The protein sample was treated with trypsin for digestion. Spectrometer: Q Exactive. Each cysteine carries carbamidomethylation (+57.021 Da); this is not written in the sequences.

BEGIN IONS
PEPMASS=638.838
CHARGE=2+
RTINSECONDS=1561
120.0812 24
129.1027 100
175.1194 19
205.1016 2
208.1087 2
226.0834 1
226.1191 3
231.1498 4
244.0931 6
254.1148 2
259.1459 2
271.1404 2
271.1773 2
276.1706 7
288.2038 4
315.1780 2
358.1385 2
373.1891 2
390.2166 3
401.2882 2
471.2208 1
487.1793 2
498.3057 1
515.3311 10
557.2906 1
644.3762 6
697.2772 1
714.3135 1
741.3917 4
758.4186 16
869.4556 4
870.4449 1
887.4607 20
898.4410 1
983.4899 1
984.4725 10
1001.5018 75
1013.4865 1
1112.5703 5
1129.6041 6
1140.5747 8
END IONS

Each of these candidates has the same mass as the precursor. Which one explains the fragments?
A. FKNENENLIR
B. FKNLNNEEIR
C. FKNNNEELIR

A, FKNENENLIR. Matching the b and y ions to the spectrum gives 11 for A, 7 for B and 8 for C.

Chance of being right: 0.99
Fragment ions:
175.1194,y1
288.2038,y2
401.2882,y3
515.3311,y4
644.3762,y5
758.4186,y6
887.4607,y7
1001.5018,y8
1129.6041,y9
276.1706,b2
390.2166,b3
271.1773,y2-17
498.3057,y4-17
741.3917,y6-17
869.4556,y7-18
983.4899,y8-18
984.4725,y8-17
1112.5703,y9-17
259.1459,b2-17
373.1891,b3-17
226.0834,int NE-18
244.0931,int NE
358.1385,int NEN
471.2208,int NENL
487.1793,int NENE
120.0812,immonium F